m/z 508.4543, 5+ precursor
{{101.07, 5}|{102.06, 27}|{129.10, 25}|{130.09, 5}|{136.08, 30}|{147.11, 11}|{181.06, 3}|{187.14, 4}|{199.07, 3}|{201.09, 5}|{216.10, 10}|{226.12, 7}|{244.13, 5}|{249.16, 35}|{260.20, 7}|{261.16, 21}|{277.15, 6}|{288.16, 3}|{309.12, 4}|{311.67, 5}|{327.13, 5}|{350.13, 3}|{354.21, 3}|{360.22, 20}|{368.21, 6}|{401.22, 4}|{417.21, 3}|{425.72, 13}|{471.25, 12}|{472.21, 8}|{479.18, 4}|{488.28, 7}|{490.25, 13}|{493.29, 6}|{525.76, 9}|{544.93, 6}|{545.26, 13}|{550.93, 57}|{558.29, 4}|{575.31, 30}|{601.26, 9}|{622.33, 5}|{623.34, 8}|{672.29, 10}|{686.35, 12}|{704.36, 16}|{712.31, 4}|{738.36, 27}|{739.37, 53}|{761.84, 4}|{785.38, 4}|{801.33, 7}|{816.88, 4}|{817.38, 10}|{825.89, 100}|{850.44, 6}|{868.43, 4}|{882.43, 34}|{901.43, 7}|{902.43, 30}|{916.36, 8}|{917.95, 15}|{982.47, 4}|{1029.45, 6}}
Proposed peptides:
  KVQHELDEAEERADIAESQVNK [99%]
Explained intensity: 62%; Residues the ladder does not order: K1-H4, E10-D14
Annotation:
| m/z | ion |
|---|---|
| 147.11 | y1 |
| 261.16 | y2 |
| 360.22 | y3 |
| 488.28 | y4 |
| 575.31 | y5 |
| 288.16 | y5^2 |
| 704.36 | y6 |
| 493.29 | b4 |
| 622.33 | b5 |
| 311.67 | b5^2 |
| 368.21 | b6^2 |
| 850.44 | b7 |
| 425.72 | b7^2 |
| 490.25 | b8^2 |
| 525.76 | b9^2 |
| 825.89 | b14^2 |
| 550.93 | b14^3 |
| 882.43 | b15^2 |
| 917.95 | b16^2 |
| 982.47 | b17^2 |
| 129.10 | y1-18 |
| 130.09 | y1-17 |
| 244.13 | y2-17 |
| 471.25 | y4-17 |
| 558.29 | y5-17 |
| 686.35 | y6-18 |
| 417.21 | b7-17^2 |
| 816.88 | b14-18^2 |
| 817.38 | b14-17^2 |
| 201.09 | int. EA |
| 216.10 | int. SQ |
| 472.21 | int. ERAD |
| 101.07 | immonium Q |
| 102.06 | immonium E |

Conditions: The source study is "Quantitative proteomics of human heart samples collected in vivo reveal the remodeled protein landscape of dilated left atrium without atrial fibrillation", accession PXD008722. The specimen is from Homo sapiens. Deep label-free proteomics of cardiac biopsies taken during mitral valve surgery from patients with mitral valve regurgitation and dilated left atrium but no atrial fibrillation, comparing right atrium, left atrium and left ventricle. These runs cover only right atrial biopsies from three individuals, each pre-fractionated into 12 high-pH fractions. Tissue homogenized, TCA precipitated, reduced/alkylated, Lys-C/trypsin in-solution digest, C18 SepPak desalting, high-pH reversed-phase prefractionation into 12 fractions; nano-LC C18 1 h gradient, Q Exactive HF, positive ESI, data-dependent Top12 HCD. Sample conditions: material: right atrium biopsy; clinical group: mitral valve regurgitation; fraction: 8. Digestion: trypsin. The fragmentation method was HCD.